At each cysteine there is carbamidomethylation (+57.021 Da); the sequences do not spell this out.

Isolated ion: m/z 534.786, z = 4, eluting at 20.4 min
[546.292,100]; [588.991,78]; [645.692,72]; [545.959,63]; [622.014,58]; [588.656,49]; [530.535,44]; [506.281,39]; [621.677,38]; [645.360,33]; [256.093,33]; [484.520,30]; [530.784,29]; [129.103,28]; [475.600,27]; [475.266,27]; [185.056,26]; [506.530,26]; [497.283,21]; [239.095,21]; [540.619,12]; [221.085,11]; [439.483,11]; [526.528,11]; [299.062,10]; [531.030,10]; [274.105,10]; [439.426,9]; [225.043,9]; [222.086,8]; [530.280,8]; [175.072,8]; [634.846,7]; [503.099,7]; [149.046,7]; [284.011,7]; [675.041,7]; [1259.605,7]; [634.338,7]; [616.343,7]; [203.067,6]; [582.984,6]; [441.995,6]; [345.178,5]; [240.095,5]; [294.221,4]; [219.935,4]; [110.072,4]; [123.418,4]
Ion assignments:
y_4: 497.283
y_11^2+: 634.338
y_12^3+: 475.266
y_14^3+: 545.959
y_15^3+: 588.656
y_16^3+: 621.677
y_17^3+: 645.360
b_2: 203.067
b_3: 274.105
b_2-18: 185.056
b_3-18: 256.093
a_2: 175.072
prec-18^4+: 530.280
prec-17^4+: 530.535
imm H: 110.072
y_12^3+ M+1: 475.600
prec-17^4+ M+1: 530.784
prec-17^4+ M+2: 531.030
y_14^3+ M+1: 546.292
y_15^3+ M+1: 588.991
y_16^3+ M+1: 622.014
y_17^3+ M+1: 645.692
Sequence: DSAVKPDRAATPHHRPQPR
P(correct): 90%
Alternative assignments: none found
Modifications: none; Matched intensity: 71%; Bonds covered: 7 of 18; Source protein: Vascular endothelial growth factor B (VEGFB, P49765); Location: 130-148; Precursor neutral mass: 2135.115 Da; Order taken from the database: D1-S2, P6-D7, A9-R15, P16-R19

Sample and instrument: The sample is from Homo sapiens. Digestion was done with trypsin. Fragmented by HCD.